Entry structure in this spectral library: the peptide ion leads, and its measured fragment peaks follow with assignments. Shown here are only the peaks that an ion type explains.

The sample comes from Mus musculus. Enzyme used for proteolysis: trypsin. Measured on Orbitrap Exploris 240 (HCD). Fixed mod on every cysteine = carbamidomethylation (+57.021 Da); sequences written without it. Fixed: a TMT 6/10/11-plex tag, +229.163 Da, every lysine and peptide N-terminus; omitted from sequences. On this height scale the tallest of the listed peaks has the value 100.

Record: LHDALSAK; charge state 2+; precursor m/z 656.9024
* 110.071/29 [imm(H)]
* 230.170/100 [cleaved tag]
* 253.093/8 [int HD]
* 315.259/26 [a1]
* 324.130/4 [int HDA]
* 343.254/47 [b1]
* 376.275/30 [y1]
* 437.214/6 [int HDAL]
* 447.312/19 [y2]
* 452.318/8 [a2]
* 480.313/19 [b2]
* 485.779/10 [y7++]
* 534.344/42 [y3]
* 595.339/62 [b3]
* 647.428/22 [y4]
* 647.898/7 [prec-H2O++]
* 666.376/24 [b4]
* 718.465/58 [y5]
* 751.467/5 [a5]
* 779.459/18 [b5]
* 833.492/35 [y6]
* 848.483/4 [b6-H2O]
* 866.493/10 [b6]
* 919.519/3 [b7-H2O]
* 937.529/6 [b7]
* 970.551/39 [y7]
Estimated confidence: high

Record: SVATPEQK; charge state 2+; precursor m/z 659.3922
* 230.170/70 [cleaved tag]
* 289.207/10 [a1]
* 317.202/40 [b1]
* 376.276/24 [y1]
* 388.276/20 [a2]
* 398.260/5 [b2-H2O]
* 416.271/38 [b2]
* 459.313/9 [a3]
* 487.308/59 [b3]
* 504.334/31 [y2]
* 560.360/15 [a4]
* 570.345/7 [b4-H2O]
* 588.355/65 [b4]
* 633.378/7 [y3]
* 650.386/19 [prec-H2O++]
* 730.429/100 [y4]
* 786.454/6 [a6]
* 814.450/15 [b6]
* 831.477/32 [y5]
* 902.514/33 [y6]
* 942.510/11 [b7]
* 1001.582/13 [y7]
Estimated confidence: high

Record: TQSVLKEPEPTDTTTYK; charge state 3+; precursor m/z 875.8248
* 230.170/100 [cleaved tag]
* 376.276/53 [y1]
* 539.339/19 [y2]
* 558.363/19 [b6++]
* 622.885/54 [b7++]
* 640.389/14 [y3]
* 645.378/11 [b4]
* 735.931/44 [b9++]
* 741.436/11 [y4]
* 758.463/11 [b5]
* 842.482/32 [y5]
* 869.828/10 [prec-H2O+++]
* 892.496/28 [b12++]
* 957.508/17 [y6]
* 991.049/10 [y13++]
* 1155.611/39 [y8]
* 1244.771/12 [b7]
* 1381.705/38 [y10]
Estimated confidence: high

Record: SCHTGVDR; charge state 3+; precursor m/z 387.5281
* 110.071/100 [imm(H)]
* 112.087/6 [imm(R-NH3)]
* 133.043/4 [imm(C(cam))]
* 158.092/9 [y1-NH3]
* 175.119/46 [y1]
* 273.119/12 [y2-NH3]
* 290.146/5 [y2]
* 307.651/9 [b3++]
* 317.202/8 [b1]
* 333.670/4 [y6-H2O++]
* 349.169/5 [b4-H2O++]
* 358.174/4 [b4++]
* 381.525/40 [prec-H2O+++]
* 389.214/7 [y3]
* 429.209/4 [y4-NH3]
* 446.236/49 [y4]
* 449.240/23 [a2]
* 477.235/36 [b2]
* 484.729/5 [b7-H2O++]
* 529.274/6 [y5-H2O]
* 547.283/39 [y5]
* 586.299/5 [a3]
* 614.294/7 [b3]
Estimated confidence: high

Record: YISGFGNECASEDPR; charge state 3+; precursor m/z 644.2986
* 120.081/35 [imm(F)]
* 133.043/6 [imm(C(cam))]
* 172.072/3 [int GN]
* 175.119/16 [y1]
* 230.170/19 [cleaved tag]
* 255.145/7 [y2-NH3]
* 272.172/100 [y2]
* 365.238/3 [a1]
* 393.234/11 [b1]
* 506.318/11 [b2]
* 593.350/10 [b3]
* 603.273/7 [y5]
* 632.360/4 [b4-H2O]
* 650.371/34 [b4]
* 674.310/9 [y6]
* 769.444/9 [a5]
* 797.439/15 [b5]
* 834.341/5 [y7]
* 854.461/15 [b6]
* 968.504/7 [b7]
* 1097.546/3 [b8]
Estimated confidence: high